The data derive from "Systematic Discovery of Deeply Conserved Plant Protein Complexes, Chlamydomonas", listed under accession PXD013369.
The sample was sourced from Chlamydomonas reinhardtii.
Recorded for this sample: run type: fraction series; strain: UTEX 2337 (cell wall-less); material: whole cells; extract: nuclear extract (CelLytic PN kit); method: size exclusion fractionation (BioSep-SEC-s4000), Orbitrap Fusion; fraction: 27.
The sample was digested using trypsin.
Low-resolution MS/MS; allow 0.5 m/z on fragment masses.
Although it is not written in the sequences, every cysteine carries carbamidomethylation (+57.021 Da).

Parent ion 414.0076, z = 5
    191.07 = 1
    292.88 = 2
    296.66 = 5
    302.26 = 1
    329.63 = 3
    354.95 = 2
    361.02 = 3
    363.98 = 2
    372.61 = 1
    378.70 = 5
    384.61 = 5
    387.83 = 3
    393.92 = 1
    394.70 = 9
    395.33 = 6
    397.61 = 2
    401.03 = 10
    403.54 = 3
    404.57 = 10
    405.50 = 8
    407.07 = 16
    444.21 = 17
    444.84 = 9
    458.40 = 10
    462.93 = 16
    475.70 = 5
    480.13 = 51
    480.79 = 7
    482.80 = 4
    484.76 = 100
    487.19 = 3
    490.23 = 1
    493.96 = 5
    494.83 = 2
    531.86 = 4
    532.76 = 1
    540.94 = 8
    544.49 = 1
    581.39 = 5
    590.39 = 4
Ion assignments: 394.70 (y7++); 444.21 (y8++ +V); 540.94 (b11++); 590.39 (b12++ +V)
Possible identities:
* MSGGDHLHSGTVVGKLEGER (0.90)
PTMs: none; Chemical formula: C85H140N28O30S; Calculated monoisotopic mass: 2065.0011 Da; Error: +0.3 ppm; Share of listed intensity explained: 11%; Cleavages seen: 3 of 19; Protein's organism: Chlamydomonas reinhardtii